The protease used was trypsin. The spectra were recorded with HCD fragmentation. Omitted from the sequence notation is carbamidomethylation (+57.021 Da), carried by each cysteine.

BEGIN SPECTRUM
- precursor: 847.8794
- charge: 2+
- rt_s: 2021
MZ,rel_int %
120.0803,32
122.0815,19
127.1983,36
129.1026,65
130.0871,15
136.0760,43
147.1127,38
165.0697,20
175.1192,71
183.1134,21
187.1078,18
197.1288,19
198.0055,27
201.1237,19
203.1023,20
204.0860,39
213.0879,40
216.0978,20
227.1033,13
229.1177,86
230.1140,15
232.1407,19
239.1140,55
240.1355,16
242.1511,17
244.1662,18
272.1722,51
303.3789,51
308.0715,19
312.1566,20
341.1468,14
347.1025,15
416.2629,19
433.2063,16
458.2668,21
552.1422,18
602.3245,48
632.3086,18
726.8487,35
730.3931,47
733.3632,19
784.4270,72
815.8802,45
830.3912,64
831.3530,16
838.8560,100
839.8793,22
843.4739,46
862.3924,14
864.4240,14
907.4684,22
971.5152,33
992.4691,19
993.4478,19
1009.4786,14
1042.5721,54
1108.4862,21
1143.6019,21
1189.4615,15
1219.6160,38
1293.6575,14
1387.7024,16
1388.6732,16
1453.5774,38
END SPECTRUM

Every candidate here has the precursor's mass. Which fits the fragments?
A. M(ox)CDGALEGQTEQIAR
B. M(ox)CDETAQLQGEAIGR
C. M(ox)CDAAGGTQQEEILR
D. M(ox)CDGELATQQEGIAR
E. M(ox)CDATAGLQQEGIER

B: M(ox)CDETAQLQGEAIGR. Matched ions (b and y): 3 for A, 12 for B, 3 for C, 4 for D and 3 for E.

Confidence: 0.99
Fragment ions: 175.1192 y1, 232.1407 y2, 242.1511 int(AIG), 308.0715 b2, 416.2629 y4, 552.1422 b4, 602.3245 y6, 730.3931 y7, 815.8802 parent-64^2, 838.8560 parent-18^2, 843.4739 y8, 971.5152 y9, 1042.5721 y10, 1143.6019 y11, 1387.7024 y13